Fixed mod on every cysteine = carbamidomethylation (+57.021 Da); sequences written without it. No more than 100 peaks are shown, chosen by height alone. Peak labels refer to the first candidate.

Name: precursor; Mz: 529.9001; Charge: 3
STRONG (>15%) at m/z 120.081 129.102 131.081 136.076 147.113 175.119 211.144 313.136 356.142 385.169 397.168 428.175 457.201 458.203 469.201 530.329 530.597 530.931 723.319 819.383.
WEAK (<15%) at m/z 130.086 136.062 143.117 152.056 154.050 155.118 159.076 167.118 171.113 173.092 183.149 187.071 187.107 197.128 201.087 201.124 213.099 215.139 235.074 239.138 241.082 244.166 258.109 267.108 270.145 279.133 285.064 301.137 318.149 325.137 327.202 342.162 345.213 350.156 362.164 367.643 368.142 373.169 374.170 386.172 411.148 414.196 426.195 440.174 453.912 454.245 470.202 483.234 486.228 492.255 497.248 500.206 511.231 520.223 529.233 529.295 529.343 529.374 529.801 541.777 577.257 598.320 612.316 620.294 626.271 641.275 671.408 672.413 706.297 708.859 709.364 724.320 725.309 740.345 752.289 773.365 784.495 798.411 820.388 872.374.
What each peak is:
| m/z | ion |
|---|---|
| 213.099 | y2 +HG |
| 350.156 | y3 +H |
| 626.271 | y5 +FE |
| 723.319 | y6 +P |
| 362.164 | y6²⁺ |
| 235.074 | b2 +M(ox)S |
| 752.289 | b7 |
| 120.081 | imm(F) |
| 724.320 | y6 M+1 |
Candidate sequences:
#1 M(ox)STSQNSIPFEHHG	leaning
Neutral mass: 1586.678 Da

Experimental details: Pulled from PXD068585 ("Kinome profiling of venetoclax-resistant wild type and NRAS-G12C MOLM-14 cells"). Sample species: Homo sapiens. The study asks how acute myeloid leukemia cells become resistant to venetoclax and gilteritinib, with RAS pathway stimulation as the suspected cause. Kinome profiling by multiplexed kinase inhibitor bead enrichment compared MOLM-14 cells with wild type or G12C-mutant NRAS, either treatment-naive or venetoclax resistant. The proteins were cleaved with trypsin. Instrument used: Q Exactive HF. Fragmentation used: HCD.